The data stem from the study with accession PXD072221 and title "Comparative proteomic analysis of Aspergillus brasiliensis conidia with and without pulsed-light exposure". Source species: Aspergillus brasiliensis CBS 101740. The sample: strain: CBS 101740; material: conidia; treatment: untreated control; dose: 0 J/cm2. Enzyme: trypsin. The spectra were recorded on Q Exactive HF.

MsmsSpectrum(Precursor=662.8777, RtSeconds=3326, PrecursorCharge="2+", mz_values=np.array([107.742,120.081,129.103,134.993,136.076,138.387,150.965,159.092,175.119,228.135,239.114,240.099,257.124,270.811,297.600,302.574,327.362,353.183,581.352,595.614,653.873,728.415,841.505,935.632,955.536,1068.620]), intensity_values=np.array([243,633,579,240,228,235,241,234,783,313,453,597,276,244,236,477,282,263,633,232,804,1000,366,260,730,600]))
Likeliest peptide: QQLNIFGVIHR, 0.99
Error: -0.2 ppm
Matched intensity: 67%
Backbone bonds with an ion: 6 of 10
Protein: Alpha-1,4 glucan phosphorylase (ASPBRDRAFT_671154, A0A1L9UPZ3)
Protein's organism: Aspergillus brasiliensis
Neutral mass: 1323.741 Da
Residues the ladder does not order: G7-H10
Ions assigned: 120.081 = imm. F, 175.119 = y1, 228.135 = LN internal, 239.114 = b2-H2O, 240.099 = b2-NH3, 257.124 = b2, 353.183 = b3-NH3, 581.352 = y5, 653.873 = prec-H2O(2+), 728.415 = y6, 841.505 = y7, 955.536 = y8, 1068.620 = y9